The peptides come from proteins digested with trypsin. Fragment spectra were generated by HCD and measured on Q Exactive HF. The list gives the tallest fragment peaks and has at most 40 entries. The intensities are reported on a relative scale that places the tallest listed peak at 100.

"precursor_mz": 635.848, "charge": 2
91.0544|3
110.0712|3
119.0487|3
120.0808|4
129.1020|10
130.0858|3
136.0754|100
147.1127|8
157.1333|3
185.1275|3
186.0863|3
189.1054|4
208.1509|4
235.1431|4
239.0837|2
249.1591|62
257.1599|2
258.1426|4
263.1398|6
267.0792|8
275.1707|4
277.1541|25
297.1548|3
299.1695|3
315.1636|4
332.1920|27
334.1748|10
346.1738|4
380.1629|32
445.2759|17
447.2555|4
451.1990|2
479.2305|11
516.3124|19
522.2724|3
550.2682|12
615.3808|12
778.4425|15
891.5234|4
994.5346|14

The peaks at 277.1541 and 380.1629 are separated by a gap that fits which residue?
Observed difference: 103.0088. Matching residue: cysteine (C). Residue mass: 103.0092.

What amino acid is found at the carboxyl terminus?
K, lysine.

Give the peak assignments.
y_1-H2O+ (129.1020) | y_1-NH3+ (130.0858) | imm Y (136.0754) | y_1+ (147.1127) | int. AI-CO (157.1333) | int. AI (185.1275) | int. GQ (186.0863) | int. YV-CO (235.1431) | int. YC-CO (239.0837) | a_2+ (249.1591) | y_2-H2O+ (257.1599) | y_2-NH3+ (258.1426) | int. YV (263.1398) | int. YC (267.0792) | y_2+ (275.1707) | b_2+ (277.1541) | int. IGQ (299.1695) | y_3-NH3+ (315.1636) | y_3+ (332.1920) | int. YVA (334.1748) | b_3+ (380.1629) | y_4+ (445.2759) | int. IYVA (447.2555) | int. CIYV (479.2305) | y_5+ (516.3124) | y_6+ (615.3808) | y_7+ (778.4425) | y_8+ (891.5234) | y_9+ (994.5346)

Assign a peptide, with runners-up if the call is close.
LYCIYVAIGQK
ID confidence: 99%
Competing matches: none found

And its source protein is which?
ATP synthase subunit alpha (ATP5F1A, A0ABI7YD11), residues 242 to 252.